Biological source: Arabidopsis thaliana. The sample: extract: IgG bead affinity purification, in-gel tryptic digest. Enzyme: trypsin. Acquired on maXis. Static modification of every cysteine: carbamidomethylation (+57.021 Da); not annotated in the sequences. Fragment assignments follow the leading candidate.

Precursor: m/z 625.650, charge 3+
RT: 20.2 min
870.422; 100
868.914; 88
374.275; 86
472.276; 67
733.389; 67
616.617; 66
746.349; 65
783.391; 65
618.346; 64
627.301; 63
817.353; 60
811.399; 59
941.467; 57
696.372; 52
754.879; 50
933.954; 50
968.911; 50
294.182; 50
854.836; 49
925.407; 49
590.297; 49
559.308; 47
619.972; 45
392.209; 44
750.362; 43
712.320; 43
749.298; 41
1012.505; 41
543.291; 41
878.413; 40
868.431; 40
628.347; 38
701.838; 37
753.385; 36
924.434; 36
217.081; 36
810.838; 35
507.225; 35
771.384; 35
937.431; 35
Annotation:
392.209: y7++
472.276: y4+
507.225: b5+
559.308: y5+
590.297: b13++
619.972: precursor-NH3+++
696.372: y6+
733.389: y15++
746.349: b8-H2O+
783.391: y7+
870.422: y8+
924.434: y9-NH3+
941.467: y9+
1012.505: y10+
Leading candidate: ANHSPVASVAASSHSPVEK - 99%
Molecular formula: C79H127N25O28 | Explained intensity: 37% | Bond coverage: 9 of 18 | Precursor neutral mass: 1873.928 Da